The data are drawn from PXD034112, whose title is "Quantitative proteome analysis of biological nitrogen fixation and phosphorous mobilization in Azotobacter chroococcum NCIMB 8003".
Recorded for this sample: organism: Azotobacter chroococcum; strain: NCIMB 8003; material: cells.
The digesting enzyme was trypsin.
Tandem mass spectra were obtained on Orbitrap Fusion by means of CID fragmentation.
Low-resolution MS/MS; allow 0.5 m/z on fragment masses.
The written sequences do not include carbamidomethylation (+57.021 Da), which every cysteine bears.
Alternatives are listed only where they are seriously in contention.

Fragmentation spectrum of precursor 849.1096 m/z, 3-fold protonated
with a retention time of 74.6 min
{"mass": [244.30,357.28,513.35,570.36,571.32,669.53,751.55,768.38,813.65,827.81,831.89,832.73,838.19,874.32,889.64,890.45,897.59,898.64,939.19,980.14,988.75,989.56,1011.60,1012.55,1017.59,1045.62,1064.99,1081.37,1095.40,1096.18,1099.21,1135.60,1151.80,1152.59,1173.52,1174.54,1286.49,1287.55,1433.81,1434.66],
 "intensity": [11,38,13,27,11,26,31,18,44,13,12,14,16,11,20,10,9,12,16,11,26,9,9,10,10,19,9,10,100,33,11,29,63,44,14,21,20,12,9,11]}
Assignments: y(2) +PK at 244.30 | y(3) +I at 357.28 | y(5) +GV at 513.35 | y(6) +G at 570.36 | y(7) +V at 669.53 | y(9) +EV at 897.59 | y(10) +N at 1011.60 | b(8) at 874.32 | b(11) +EGL at 1173.52 | b(12) +L at 1286.49 | b(13) +F at 1433.81 | b(16)²⁺ +TNE at 889.64 | b(17)²⁺ +V at 939.19 | b(18)²⁺ +V at 988.75 | b(20)²⁺ +GG at 1045.62 | b(21)²⁺ +V at 1095.40 | b(22)²⁺ +I at 1151.80 | y(8)-NH3 at 751.55 | y(6)+i at 571.32 | b(12)+i at 1287.55
Sequence: FEPADEGQEGLLFTNEVVGGVIPK
ID confidence: 99%
Molecular formula: C115H177N27O38
Calculated monoisotopic mass: 2544.2748 Da
Matched intensity: 58%
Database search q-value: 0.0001
Neutral mass: 2544.307 Da